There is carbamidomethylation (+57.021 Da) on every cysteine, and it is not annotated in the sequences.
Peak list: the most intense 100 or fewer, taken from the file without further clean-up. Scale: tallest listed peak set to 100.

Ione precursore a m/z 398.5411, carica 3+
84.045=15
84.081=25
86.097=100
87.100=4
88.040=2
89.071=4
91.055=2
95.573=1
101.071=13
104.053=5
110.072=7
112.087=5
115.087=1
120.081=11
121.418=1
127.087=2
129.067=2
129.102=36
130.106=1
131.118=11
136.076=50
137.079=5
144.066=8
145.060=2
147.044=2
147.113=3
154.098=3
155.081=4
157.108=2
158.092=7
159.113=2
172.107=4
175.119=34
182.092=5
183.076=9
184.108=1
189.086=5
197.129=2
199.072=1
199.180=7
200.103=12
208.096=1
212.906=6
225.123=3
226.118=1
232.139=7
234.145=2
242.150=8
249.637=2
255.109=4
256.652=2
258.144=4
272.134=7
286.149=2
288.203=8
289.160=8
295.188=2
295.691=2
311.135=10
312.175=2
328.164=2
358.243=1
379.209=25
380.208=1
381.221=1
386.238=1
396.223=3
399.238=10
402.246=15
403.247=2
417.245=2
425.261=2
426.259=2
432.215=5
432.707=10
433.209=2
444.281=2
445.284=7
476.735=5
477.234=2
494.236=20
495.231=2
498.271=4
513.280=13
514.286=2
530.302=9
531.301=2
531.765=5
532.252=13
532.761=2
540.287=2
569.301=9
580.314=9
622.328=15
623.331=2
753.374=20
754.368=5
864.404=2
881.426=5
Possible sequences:
1) LQAQMKDFGR (0.99)
Mods: none | Mass error: -0.7 ppm | Bonds covered: 8 of 9 | Protein's organism: Dreissena polymorpha
Annotation:
ion	m/z
y1	175.119
y2	232.139
y3	379.209
y4	494.236
y5	622.328
y6	753.374
y7	881.426
y8^2+	476.735
b2	242.150
y1-H2O	157.108
y1-NH3	158.092
y7-NH3	864.404
y7-H2O^2+	432.215
y7-NH3^2+	432.707
y9-H2O^2+	531.765
y9-NH3^2+	532.252
b2-NH3	225.123
int QA-CO	172.107
int QA	200.103
int QAQ	328.164
immonium Q-NH3	84.045
immonium K-NH3	84.081
immonium L/I	86.097
immonium D	88.040
immonium Q	101.071
immonium M	104.053
immonium R-NH3	112.087
immonium F	120.081
immonium L/I iso1	87.100
y7-NH3^2+ iso1	433.209
y8^2+ iso1	477.234
y5 iso1	623.331

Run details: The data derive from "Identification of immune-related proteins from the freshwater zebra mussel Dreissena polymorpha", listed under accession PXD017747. Sample: Dreissena polymorpha. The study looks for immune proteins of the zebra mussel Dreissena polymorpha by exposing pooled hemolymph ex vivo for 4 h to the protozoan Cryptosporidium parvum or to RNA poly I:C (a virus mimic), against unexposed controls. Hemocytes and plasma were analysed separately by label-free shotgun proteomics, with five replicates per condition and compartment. Peptides were generated by digestion with trypsin. These spectra were measured on Q Exactive HF.